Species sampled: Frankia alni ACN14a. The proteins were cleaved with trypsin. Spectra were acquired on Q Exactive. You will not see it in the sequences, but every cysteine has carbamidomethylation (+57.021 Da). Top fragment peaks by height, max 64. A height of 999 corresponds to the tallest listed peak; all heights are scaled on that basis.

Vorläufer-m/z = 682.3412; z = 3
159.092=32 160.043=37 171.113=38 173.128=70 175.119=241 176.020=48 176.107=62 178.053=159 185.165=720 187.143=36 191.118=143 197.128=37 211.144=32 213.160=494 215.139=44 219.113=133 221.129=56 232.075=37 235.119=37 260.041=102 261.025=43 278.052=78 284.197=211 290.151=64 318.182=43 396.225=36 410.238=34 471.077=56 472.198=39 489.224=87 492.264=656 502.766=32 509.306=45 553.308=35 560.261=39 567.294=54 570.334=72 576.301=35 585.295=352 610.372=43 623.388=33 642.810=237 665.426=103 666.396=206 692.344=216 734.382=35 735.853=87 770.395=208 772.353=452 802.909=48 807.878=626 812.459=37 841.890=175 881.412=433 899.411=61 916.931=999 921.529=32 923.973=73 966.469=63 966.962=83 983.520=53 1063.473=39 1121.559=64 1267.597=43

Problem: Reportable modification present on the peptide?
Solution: Negative.

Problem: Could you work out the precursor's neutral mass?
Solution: From (m/z − 1.00728) × 3 we get 2044.002 Da.

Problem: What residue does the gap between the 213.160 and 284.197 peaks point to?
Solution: The observed gap, 71.037, agrees with the residue mass of alanine (A), 71.037.

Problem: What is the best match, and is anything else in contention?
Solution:
1) LVAFACVDADGRPLAPCGR, probability 99%

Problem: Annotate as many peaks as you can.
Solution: 171.11 int VA, 175.12 y1, 185.17 a2, 191.12 int AF-CO, 211.14 int PL, 213.16 b2, 219.11 int AF, 232.08 int AC, 284.20 b3, 290.15 int AFA, 318.18 int VAF, 472.20 y4-NH3, 489.22 y4, 492.26 y9++, 560.26 y5, 585.30 y11++, 642.81 y12++, 692.34 y13++, 734.38 b14-H2O++, 770.40 y7, 772.35 y14++, 807.88 y15++, 881.41 y16++, 916.93 y17++, 966.47 y18++, 966.96 y18++ M+1, 983.52 y9, 1267.60 y12-NH3

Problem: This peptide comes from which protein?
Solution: Cytidine deaminase (cdd, Q0RRG4), residues 100 to 118.

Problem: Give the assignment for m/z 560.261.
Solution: The ion y5 accounts for m/z 560.261: the last 5 residues (APCGR), charge 1+.

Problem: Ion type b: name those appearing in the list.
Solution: b2 and b3.